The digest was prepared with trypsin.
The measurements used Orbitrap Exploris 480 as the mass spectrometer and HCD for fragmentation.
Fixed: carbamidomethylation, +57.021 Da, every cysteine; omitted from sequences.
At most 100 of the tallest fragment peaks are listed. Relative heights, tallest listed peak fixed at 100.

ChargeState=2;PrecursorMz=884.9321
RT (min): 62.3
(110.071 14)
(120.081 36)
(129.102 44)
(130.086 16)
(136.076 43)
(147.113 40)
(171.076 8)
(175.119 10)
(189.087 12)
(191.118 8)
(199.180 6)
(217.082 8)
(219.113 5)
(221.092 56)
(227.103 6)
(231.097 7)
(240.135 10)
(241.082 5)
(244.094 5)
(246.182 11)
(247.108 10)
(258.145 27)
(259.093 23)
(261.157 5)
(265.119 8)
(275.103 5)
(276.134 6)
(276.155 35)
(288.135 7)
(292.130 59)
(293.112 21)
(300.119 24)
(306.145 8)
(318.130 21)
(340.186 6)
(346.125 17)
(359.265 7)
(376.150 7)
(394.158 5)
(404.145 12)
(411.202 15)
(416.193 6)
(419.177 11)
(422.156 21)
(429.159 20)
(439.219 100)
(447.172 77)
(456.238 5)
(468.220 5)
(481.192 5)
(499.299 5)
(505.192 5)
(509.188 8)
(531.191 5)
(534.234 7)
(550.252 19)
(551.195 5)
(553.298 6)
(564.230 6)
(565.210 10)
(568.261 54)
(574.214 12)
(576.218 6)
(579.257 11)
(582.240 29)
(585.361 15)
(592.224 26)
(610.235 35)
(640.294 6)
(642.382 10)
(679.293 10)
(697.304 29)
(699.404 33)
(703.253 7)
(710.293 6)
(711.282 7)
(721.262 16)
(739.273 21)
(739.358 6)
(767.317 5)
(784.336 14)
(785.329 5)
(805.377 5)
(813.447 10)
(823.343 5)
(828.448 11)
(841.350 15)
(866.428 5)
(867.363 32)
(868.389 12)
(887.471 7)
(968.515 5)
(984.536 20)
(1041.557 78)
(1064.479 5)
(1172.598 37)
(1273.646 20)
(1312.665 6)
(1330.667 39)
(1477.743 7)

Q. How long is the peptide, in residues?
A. 18 residues in total.

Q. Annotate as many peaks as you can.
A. 147.113 y1 +K, 246.182 y2 +V, 359.265 y3 +L, 585.361 y5 +PE, 642.382 y6 +G, 699.404 y7 +G, 828.448 y8 +E, 984.536 y10 +VG, 1041.557 y11 +G, 1172.598 y12 +M, 1273.646 y13 +T, 1330.667 y14 +G, 1477.743 y15 +F, 221.092 b2 +YG, 292.130 b3 +A, 785.329 b8, 129.102 y1-H2O, 130.086 y1-NH3, 1312.665 y14-H2O, 579.257 b6-H2O, 710.293 b7-H2O, 767.317 b8-H2O, 244.094 int. GEG, 276.134 int. GAF, 288.135 int. FGT-H2O, 306.145 int. FGT, 340.186 int. PEL, 120.081 immonium F, 136.076 immonium Y

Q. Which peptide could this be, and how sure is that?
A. YGAFGTMGVGEGGPELVK
Confidence: very strong

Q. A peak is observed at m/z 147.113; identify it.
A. m/z 147.113 is y1: the last residue (K), charge 1+.

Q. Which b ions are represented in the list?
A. b2, b3 and b8.